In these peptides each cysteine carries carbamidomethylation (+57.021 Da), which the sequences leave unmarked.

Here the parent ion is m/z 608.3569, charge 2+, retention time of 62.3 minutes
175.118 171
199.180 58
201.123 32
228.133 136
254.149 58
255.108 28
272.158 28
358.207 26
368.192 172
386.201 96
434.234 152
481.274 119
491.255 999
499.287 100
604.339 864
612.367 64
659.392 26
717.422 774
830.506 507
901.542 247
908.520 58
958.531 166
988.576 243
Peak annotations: 175.12 [y1], 201.12 [internal-LS], 228.13 [b3], 254.15 [internal-LSA-H2O], 272.16 [internal-LSA], 358.21 [a5], 368.19 [b5-H2O], 386.20 [b5], 434.23 [y4], 481.27 [b6-H2O], 491.26 [y5], 499.29 [b6], 604.34 [y6], 612.37 [b7], 717.42 [y7], 830.51 [y8], 901.54 [y9], 988.58 [y10]
ID: GGLSALLLGSATR - 0.99
Molecular formula: C52H94N16O17 | Monoisotopic mass: 1214.6983 Da | Error: +0.8 ppm | Share of listed intensity explained: 93% | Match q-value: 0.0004

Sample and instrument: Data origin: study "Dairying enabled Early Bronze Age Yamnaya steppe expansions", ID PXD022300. Recorded for this sample: organism: Homo sapiens; material: dental calculus (ancient). The sample was digested using trypsin. Measurements were performed with Q Exactive HF as the instrument.